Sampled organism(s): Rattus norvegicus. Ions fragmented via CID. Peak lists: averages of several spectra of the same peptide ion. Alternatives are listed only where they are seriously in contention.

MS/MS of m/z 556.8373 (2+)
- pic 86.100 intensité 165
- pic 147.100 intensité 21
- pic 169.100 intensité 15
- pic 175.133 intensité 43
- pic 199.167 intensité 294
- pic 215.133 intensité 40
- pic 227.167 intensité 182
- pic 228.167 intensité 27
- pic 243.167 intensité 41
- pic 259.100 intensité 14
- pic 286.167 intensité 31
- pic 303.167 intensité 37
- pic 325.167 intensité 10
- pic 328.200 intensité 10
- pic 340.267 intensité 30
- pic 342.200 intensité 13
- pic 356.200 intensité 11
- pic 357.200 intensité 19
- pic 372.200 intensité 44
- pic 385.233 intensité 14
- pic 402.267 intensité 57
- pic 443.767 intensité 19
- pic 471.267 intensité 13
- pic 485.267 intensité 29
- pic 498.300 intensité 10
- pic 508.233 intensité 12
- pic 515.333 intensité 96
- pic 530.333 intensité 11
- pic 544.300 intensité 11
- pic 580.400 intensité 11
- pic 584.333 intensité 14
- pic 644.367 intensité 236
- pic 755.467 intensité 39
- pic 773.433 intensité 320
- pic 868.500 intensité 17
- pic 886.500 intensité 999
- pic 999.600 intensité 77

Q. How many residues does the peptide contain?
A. A total of 9 residues.

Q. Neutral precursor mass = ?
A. Multiplying (m/z − 1.00728) by 2 gives a neutral mass of 1111.660 Da.

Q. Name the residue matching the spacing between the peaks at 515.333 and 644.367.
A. The step is 129.034; glutamate (E) has residue mass 129.043 and matches it.

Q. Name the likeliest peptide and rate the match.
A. ILLEELVQR, probability 0.99

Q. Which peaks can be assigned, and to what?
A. 86.100 a1, 227.167 b2, 228.167 b2 isotope, 303.167 y2, 340.267 b3, 342.200 int(ELV), 385.233 y3-NH3, 443.767 y7^2+, 485.267 int(LLEE), 498.300 y4-NH3, 515.333 y4, 644.367 y5, 773.433 y6, 868.500 y7-H2O, 886.500 y7, 999.600 y8

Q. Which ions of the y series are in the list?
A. y2, y4, y5, y6, y7 and y8.